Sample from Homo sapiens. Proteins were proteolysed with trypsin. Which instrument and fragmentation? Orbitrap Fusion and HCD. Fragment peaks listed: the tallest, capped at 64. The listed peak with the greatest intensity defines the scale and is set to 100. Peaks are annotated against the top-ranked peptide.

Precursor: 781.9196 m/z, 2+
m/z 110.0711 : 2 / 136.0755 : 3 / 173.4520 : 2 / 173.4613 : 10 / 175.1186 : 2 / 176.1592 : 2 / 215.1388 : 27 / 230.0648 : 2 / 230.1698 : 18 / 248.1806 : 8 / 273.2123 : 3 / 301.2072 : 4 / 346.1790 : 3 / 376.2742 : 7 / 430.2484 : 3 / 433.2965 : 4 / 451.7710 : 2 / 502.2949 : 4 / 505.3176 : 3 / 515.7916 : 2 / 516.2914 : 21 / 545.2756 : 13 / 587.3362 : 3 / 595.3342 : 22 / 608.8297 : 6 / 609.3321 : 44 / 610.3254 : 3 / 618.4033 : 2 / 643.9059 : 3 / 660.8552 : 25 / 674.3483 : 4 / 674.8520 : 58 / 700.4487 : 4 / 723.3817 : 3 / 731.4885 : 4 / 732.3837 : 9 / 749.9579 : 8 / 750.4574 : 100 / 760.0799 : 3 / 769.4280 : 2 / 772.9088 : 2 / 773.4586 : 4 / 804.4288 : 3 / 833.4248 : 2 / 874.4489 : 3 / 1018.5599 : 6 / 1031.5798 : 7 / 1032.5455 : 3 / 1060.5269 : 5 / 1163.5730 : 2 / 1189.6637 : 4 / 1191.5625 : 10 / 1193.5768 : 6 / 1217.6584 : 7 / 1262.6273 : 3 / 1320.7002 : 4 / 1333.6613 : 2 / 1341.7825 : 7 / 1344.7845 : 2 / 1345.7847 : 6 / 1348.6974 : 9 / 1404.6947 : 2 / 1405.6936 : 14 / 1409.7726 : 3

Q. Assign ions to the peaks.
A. 674.8520 (b7++); 609.3321 (b6++); 215.1388 (y2); 516.2914 (b5++); 230.1698 (cleaved tag); 545.2756 (b3); 1348.6974 (b7); 1217.6584 (b6); 1031.5798 (b5); 1018.5599 (y6); 301.2072 (b1); 1189.6637 (a6); 1320.7002 (a7); 346.1790 (y3); 430.2484 (b2); 273.2123 (a1); 723.3817 (b8++); 804.4288 (internal K[TMT6plex]EWM); 1262.6273 (y8); 451.7710 (b4++); 772.9088 (precursor-H2O++)

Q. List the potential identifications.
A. [TMT6plex]-AEDK[TMT6plex]EWMPV - 99%

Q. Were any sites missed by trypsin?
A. 1 missed: after K4.

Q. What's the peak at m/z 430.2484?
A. The signal at m/z 430.2484 corresponds to b2, namely the first 2 residues (AE), charge 1+.

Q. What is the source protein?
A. Small ribosomal subunit protein uS5 (RPS2, P15880), residues 55 to 63.